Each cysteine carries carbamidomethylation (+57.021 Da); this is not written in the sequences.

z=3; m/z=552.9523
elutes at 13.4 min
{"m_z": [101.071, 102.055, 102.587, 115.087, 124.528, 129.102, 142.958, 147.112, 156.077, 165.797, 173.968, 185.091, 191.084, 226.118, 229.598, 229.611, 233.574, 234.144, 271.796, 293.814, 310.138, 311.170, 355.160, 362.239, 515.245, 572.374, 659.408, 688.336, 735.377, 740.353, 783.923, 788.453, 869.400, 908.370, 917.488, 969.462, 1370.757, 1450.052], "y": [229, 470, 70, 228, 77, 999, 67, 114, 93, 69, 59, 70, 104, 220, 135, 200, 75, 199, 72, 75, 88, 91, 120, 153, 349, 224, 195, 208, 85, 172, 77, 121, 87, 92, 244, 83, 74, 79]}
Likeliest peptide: KAEGEPQEESPLKSK (confidence 99%)
PTMs: none; Formula: C70H117N19O27; Theoretical neutral mass: 1655.8366 Da; Explained intensity: 62%; Protein match: Bcl-2-associated transcription factor 1 (BCLAF1, Q9NYF8); Observed mass: 1655.835 Da; Stretches of unproven order: K1-E5, P6-Q7, P11-L12
Identified fragments: 147.11 [y1], 234.14 [y2], 362.24 [y3], 572.37 [y5], 659.41 [y6], 788.45 [y7], 917.49 [y8], 515.25 [b5], 740.35 [b7], 869.40 [b8], 129.10 [y1-H2O], 311.17 [b3-H2O], 185.09 [b4-NH3^2+], 355.16 [int(EPQ)], 101.07 [imm Q], 102.06 [imm E]

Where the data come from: The sample comes from Homo sapiens. Sample details: strain: HEK293T; material: cells, streptavidin pull-down of biotinylated proteins; treatment: biotin; dose: 500 µM biotin; time: 3 h biotin labelling; medium: DMEM with 10% fetal bovine serum. Cleaved with trypsin. Instrument used: LTQ Orbitrap Velos. Fragmentation used: HCD.